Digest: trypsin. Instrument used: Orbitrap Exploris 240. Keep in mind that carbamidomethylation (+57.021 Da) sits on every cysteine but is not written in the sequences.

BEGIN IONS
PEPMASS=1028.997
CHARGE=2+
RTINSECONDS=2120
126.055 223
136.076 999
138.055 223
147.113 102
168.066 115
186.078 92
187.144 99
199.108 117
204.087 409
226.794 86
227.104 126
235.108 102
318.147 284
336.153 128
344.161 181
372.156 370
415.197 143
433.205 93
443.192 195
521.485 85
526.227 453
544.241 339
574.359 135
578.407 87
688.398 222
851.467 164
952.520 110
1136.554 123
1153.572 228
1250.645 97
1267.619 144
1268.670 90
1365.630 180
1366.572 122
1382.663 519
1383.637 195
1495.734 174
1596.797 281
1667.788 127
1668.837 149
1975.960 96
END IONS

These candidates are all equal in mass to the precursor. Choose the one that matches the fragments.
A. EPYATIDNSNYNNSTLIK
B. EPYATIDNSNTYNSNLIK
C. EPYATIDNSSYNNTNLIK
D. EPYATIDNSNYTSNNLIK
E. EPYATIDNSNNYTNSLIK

The answer is B, EPYATIDNSNTYNSNLIK. Totals of matched b and y ions: 8 for A, 11 for B, 7 for C, 9 for D and 9 for E.

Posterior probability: 0.99
Fragment matches: 136.08 imm Y; 147.11 y(1); 199.11 a(2); 227.10 b(2); 235.11 int(YA); 372.16 b(3)-H2O; 443.19 b(4)-H2O; 544.24 b(5)-H2O; 574.36 y(5); 688.40 y(6); 851.47 y(7); 952.52 y(8); 1136.55 y(10)-NH3; 1153.57 y(10); 1267.62 y(11); 1365.63 y(12)-NH3; 1382.66 y(12); 1495.73 y(13); 1596.80 y(14)